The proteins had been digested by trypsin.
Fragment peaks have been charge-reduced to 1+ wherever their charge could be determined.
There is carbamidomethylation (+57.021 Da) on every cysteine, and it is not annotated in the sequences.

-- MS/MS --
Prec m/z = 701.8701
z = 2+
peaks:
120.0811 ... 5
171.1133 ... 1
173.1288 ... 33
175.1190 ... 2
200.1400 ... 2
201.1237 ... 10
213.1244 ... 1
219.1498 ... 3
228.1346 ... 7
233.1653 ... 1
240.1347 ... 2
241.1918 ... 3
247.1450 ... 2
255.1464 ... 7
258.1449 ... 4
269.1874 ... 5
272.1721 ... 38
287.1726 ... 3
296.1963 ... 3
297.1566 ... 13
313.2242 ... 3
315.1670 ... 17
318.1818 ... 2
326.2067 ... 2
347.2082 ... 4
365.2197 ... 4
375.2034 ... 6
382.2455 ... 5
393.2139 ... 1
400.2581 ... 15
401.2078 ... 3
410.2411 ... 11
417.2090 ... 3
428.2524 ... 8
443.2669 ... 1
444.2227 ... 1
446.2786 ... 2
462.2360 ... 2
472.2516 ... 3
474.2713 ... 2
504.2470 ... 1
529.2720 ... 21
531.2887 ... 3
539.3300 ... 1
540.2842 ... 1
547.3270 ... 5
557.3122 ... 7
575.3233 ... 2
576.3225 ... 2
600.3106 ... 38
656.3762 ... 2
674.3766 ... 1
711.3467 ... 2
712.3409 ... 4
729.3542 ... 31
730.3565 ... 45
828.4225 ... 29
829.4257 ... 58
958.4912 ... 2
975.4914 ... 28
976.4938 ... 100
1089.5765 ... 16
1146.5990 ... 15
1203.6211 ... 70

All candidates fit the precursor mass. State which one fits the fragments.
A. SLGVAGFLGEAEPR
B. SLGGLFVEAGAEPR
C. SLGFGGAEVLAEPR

B

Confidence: 99%
Fragment ions: y6 (600.31), y2 (272.17), a2 (173.13), y7 (729.35), y8 (828.42), y9 (975.49), y5 (529.27), b4 (315.17), a5 (400.26), b4-H2O (297.16), b5-H2O (410.24), b2 (201.12), b5 (428.25), b6-H2O (557.31), internal LGG (228.13), y2-NH3 (255.15), internal GGLF (375.20), imm F (120.08), a6 (547.33), b3 (258.14), a4 (287.17), y4 (472.25), internal FV-CO (219.15), y1 (175.12), b3-H2O (240.13), internal FV (247.15), internal GLF (318.18), y7-H2O (711.35), b6 (575.32), b7-H2O (656.38), internal LG (171.11)